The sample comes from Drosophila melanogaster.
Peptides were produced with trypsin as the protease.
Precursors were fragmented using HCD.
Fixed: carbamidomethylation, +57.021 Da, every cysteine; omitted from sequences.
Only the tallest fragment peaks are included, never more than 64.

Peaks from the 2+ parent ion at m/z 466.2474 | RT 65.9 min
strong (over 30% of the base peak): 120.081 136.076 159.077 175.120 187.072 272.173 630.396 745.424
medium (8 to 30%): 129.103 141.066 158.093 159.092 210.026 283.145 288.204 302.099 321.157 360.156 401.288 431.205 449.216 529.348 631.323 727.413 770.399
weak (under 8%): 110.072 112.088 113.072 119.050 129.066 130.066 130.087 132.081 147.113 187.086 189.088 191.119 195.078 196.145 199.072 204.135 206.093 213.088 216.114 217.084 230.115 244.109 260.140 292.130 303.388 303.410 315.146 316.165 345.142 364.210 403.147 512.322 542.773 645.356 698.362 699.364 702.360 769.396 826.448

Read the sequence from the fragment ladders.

A neutral mass of 930.480 Da follows from the precursor at m/z 466.2474 with charge 2+.

Reading the y ions from the C-terminus, with water plus a proton (19.018) as the start:
y1 175.120: +156.102 = R
y2 288.204: +113.084 = L/I
y3 401.288: +113.084 = L/I
y4 529.348: +128.060 = Q
y5 630.396: +101.048 = T
y6 745.424: +115.028 = D
Gap from the last y ion to MH+: 186.06 = a gap that could be W, or A + D, or E + G

b series read N-terminus first; origin at a proton (1.007):
b(n) 187.072: +186.065 = a gap that could be W, or A + D, or E + G
b(n) 302.099: +115.027 = D
b(n) 403.147: +101.048 = T

These steps get as far as {186.065}DTQLLR, leaving the gaps open. I and L are not distinguished.

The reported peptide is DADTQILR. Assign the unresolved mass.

The gap of 186.065 is DA, calculated 186.064.
The whole peptide comes to 930.477 Da, against 930.480 measured.

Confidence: very strong
Peak annotations:
175.120,y1
288.204,y2
401.288,y3
529.348,y4
630.396,y5
745.424,y6
187.072,b2
302.099,b3
403.147,b4
158.093,y1-NH3
512.322,y4-NH3
727.413,y6-H2O
364.210,y6-H2O^2+
159.077,a2
189.088,internal DT-CO
199.072,internal DT-H2O
217.084,internal DT
230.115,internal TQ
345.142,internal DTQ
112.088,imm(R-NH3)